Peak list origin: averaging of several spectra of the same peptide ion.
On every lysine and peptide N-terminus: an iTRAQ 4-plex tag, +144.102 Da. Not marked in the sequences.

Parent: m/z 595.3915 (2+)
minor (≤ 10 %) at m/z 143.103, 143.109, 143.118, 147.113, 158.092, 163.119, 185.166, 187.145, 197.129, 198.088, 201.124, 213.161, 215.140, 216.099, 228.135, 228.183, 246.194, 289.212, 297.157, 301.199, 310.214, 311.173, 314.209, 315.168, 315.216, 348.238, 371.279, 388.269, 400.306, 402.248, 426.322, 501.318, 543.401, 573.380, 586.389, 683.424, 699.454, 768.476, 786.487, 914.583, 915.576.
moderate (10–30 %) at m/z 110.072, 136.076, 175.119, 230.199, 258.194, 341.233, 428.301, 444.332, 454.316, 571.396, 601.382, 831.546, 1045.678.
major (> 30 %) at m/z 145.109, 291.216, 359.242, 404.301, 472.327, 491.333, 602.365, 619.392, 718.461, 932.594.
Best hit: ITIVQSLK (99%)
Modifications: only the fixed ones
Chemical formula: C49[13C]6H100N12[15N]2O14
Intensity explained: 80%
Bond coverage: 7 of 7
Order not fixed by the main ion series: none
Annotated peaks: 145.109 [cleaved tag] | 185.166 [IV-CO internal] | 187.145 [TI-CO internal] | 197.129 [TI-H2O internal] | 198.088 [QS-H2O internal] | 201.124 [SL internal] | 213.161 [IV internal] | 215.140 [TI internal] | 216.099 [QS internal] | 228.135 [VQ internal] | 230.199 [a1] | 258.194 [b1] | 291.216 [y1] | 297.157 [VQS-H2O internal] | 314.209 [TIV internal] | 315.168 [VQS internal] | 341.233 [b2-H2O] | 359.242 [b2] | 404.301 [y2] | 444.332 [a3] | 454.316 [b3-H2O] | 472.327 [b3] | 491.333 [y3] | 543.401 [a4] | 571.396 [b4] | 586.389 [prec-H2O 2+] | 601.382 [y4-H2O] | 602.365 [y4-NH3] | 619.392 [y4] | 699.454 [b5] | 718.461 [y5] | 768.476 [b6-H2O] | 786.487 [b6] | 831.546 [y6] | 914.583 [y7-H2O] | 915.576 [y7-H2O 13C] | 932.594 [y7]

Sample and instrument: Species: Plasmodium falciparum. Which fragmentation method? HCD.